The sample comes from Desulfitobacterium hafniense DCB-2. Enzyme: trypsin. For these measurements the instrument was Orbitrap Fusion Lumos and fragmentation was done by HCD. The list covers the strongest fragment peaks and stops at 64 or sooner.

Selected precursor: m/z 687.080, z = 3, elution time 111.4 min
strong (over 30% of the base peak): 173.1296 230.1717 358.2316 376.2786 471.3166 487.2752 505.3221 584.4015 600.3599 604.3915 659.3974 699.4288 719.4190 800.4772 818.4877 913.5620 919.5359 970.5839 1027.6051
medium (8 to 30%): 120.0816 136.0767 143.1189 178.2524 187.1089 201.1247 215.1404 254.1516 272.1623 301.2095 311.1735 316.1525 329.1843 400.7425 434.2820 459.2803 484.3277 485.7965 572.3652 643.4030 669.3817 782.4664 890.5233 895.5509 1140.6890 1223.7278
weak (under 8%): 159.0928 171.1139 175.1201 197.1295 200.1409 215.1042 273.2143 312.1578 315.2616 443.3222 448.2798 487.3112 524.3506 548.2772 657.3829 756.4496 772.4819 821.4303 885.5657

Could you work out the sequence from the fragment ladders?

With a charge of 3+, the precursor at m/z 687.080 amounts to 2058.218 Da as a neutral molecule.

y series from the C-terminal end, starting value H2O + H+ (19.018):
y1 376.2786: +357.2608 = K(+229.16)
y2 505.3221: +129.0435 = E
y3 604.3915: +99.0694 = V
y4 719.4190: +115.0275 = D
y5 818.4877: +99.0687 = V
y6 919.5359: +101.0482 = T
MH+ - last y ion: 1139.69 = a gap of unknown composition

From a start of one proton (1.007), the b ions read from the N-terminal end:
b1 358.2316: +357.2243 = Q with the terminal +229.16
b2 471.3166: +113.0850 = L/I
b3 584.4015: +113.0849 = L/I
b4 699.4288: +115.0273 = D
b5 800.4772: +101.0484 = T
b6 913.5620: +113.0848 = L/I
b7 970.5839: +57.0219 = G
b8 1027.6051: +57.0212 = G
b9 1140.6890: +113.0839 = L/I

Matched to (tmt)-QIIDTLGGITVDVEK(tmt), 2058.198 Da calc. Caveat: nothing in these steps tells L from I.

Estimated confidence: 99%
Annotated peaks: 376.2786 -> y_1 +K(tmt), 505.3221 -> y_2 +E, 604.3915 -> y_3 +V, 719.4190 -> y_4 +D, 818.4877 -> y_5 +V, 919.5359 -> y_6 +T, 358.2316 -> b_1 +(tmt)-Q, 471.3166 -> b_2 +I, 584.4015 -> b_3 +I, 699.4288 -> b_4 +D, 800.4772 -> b_5 +T, 913.5620 -> b_6 +L, 970.5839 -> b_7 +G, 1027.6051 -> b_8 +G, 1140.6890 -> b_9 +I, 487.3112 -> y_2-18, 400.7425 -> y_5-18^2, 782.4664 -> b_5-18, 895.5509 -> b_6-18, 1223.7278 -> b_10-18, 443.3222 -> a_2, 772.4819 -> a_5, 885.5657 -> a_6, 143.1189 -> internal LG-28, 171.1139 -> internal LG, 173.1296 -> internal TV-28, 187.1089 -> internal VD-28, 197.1295 -> internal TL-18, 201.1247 -> internal TV, 215.1042 -> internal VD, 215.1404 -> internal TL, 254.1516 -> internal TLG-18, 272.1623 -> internal TLG, 316.1525 -> internal TVD, 329.1843 -> internal TLGG, 230.1717 -> cleaved tag